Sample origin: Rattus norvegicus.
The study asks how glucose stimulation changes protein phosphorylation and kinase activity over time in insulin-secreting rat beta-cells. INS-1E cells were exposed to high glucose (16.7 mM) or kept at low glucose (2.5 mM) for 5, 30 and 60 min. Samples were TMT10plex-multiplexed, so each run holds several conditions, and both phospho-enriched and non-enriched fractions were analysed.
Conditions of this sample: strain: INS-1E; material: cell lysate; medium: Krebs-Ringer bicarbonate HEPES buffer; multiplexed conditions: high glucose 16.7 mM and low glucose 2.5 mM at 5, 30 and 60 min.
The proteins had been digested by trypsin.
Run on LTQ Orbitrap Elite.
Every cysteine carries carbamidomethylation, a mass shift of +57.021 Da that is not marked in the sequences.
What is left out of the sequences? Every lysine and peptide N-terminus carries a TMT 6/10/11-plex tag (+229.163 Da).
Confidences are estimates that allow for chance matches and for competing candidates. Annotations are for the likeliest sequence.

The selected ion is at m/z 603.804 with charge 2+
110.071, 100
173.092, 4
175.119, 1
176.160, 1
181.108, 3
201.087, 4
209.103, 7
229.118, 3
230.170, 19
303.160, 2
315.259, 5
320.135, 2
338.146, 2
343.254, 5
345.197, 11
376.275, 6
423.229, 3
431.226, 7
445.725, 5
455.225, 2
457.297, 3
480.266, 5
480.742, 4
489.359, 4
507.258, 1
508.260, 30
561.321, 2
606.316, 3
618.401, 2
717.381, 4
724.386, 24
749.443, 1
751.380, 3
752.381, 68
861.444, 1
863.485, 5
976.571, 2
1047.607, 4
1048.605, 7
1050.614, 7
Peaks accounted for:
mz,ion
110.071,imm. H
173.092,int AE-CO
181.108,int HA-CO
201.087,int AE
209.103,int HA
229.118,y2-H2O
230.170,tag ion
320.135,int HAE-H2O
338.146,int HAE
345.197,b1
455.225,y4
480.266,a2
480.742,b6^2
508.260,b2
724.386,a4
752.381,b4
Peptide: DYPFHAEV 0.95
Modified residues: only the fixed ones; Stretches of unproven order: P3-F4, H5-A6, E7-V8